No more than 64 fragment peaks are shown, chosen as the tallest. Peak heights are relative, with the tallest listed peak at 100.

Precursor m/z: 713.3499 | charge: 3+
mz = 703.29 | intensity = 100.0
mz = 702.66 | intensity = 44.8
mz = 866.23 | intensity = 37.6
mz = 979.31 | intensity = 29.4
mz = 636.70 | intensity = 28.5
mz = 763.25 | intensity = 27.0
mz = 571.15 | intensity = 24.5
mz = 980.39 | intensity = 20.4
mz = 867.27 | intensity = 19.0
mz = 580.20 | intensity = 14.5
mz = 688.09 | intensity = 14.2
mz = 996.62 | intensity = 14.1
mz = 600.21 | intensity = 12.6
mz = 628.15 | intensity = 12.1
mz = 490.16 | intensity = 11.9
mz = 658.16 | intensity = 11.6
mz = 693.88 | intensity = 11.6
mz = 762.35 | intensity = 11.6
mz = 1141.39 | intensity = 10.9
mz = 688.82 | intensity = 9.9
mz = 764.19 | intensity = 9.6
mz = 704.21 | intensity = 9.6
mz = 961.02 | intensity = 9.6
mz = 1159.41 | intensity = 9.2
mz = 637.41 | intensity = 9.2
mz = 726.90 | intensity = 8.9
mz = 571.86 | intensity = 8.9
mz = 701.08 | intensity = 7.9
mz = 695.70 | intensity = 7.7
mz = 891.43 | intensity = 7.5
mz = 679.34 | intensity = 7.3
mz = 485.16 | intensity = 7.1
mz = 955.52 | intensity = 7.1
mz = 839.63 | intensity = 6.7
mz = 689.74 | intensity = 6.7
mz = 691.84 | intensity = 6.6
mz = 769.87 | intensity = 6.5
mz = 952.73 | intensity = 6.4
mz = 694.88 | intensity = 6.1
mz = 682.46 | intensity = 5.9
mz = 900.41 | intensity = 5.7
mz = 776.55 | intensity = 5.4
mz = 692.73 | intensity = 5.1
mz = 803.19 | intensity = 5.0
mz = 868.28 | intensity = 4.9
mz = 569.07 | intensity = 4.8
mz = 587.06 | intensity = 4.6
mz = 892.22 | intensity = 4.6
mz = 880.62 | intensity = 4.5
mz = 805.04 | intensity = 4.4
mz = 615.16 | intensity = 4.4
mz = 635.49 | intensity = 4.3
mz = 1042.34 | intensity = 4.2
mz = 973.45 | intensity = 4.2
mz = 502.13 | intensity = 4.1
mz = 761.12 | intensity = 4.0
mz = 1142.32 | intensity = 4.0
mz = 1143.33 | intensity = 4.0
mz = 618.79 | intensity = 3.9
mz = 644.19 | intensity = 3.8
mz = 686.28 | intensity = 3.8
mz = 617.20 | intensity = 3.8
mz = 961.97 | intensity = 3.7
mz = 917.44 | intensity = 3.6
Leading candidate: DLQTEASLDSVLCYDPVAAK, 99%
Chemical formula: C92H148N22O34S
Monoisotopic mass: 2137.0249 Da
Explained intensity: 48%
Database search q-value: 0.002
Measured neutral mass: 2137.028 Da
Peak identities: 485.16: y5, 490.16: y9^2+, 571.15: b11-H2O^2+, 580.20: b11^2+, 587.06: b5, 600.21: y6, 636.70: b12^2+, 658.16: b6, 688.09: b13^2+ or y13-H2O^2+, 763.25: y7, 764.19: y7 iso1, 769.87: b14^2+, 866.23: y8, 867.27: y8 iso1, 891.43: y17^2+, 955.52: y18^2+, 961.02: b18^2+, 973.45: b9, 979.31: y9, 980.39: y9 iso1, 996.62: b19^2+, 1042.34: b10-H2O, 1141.39: b11-H2O, 1142.32: b11-H2O iso1, 1159.41: b11

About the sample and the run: The proteins were cleaved with trypsin. The experiment used CID for fragmentation. Fragments were measured at unit resolution, so match them within 0.5 m/z.